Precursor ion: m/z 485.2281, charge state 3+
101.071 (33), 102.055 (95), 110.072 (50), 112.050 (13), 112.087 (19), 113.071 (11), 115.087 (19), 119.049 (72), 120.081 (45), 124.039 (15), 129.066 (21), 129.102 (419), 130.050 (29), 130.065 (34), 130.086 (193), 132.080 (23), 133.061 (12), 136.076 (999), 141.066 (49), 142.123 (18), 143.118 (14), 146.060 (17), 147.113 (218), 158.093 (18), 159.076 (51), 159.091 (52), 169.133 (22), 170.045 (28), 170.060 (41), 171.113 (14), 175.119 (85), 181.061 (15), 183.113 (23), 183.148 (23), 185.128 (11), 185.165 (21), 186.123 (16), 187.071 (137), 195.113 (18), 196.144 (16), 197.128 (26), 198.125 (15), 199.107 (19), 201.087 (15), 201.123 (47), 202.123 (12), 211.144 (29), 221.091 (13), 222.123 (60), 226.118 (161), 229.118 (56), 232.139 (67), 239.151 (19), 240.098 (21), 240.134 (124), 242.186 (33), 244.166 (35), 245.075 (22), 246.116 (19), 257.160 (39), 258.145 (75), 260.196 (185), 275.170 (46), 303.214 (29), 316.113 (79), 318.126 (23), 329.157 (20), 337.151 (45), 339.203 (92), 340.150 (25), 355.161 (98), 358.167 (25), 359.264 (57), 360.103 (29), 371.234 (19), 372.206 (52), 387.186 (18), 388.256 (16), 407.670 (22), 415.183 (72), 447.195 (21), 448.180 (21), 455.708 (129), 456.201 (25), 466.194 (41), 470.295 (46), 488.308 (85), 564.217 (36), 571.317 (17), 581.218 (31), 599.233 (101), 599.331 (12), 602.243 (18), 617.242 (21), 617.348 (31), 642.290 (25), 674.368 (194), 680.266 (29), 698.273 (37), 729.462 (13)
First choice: EKDEDYGEEVIK
Confidence: firm
Runners-up: none
Source protein: GTPase Der (engA, A0A0B6AFF4) | Protein positions: 166-177 | Species: Priestia megaterium | Neutral mass: 1452.662 Da
Marked peaks: a1 102.055 | y1-H2O 129.102 | y1-NH3 130.086 | immonium Y 136.076 | y1 147.113 | internal-GE-CO 159.076 | internal-GE 187.071 | internal-EV-CO 201.123 | internal-YG 221.091 | internal-EV 229.118 | b2-H2O 240.134 | y2-H2O 242.186 | internal-DE 245.075 | b2 258.145 | y2 260.196 | internal-GEE 316.113 | b3-H2O 355.161 | y3 359.264 | internal-DED 360.103 | internal-GEEV 415.183 | y4-H2O 470.295 | y4 488.308 | b5-H2O 599.233 | y5-H2O 599.331 | b5 617.242 | y5 617.348 | y6 674.368

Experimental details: This sample is of Priestia megaterium NBRC 15308 = ATCC 14581 origin. Experimental condition: strain: NBRC 15308 (ATCC 14581). Digestion protease: trypsin. Spectrometer: Q Exactive.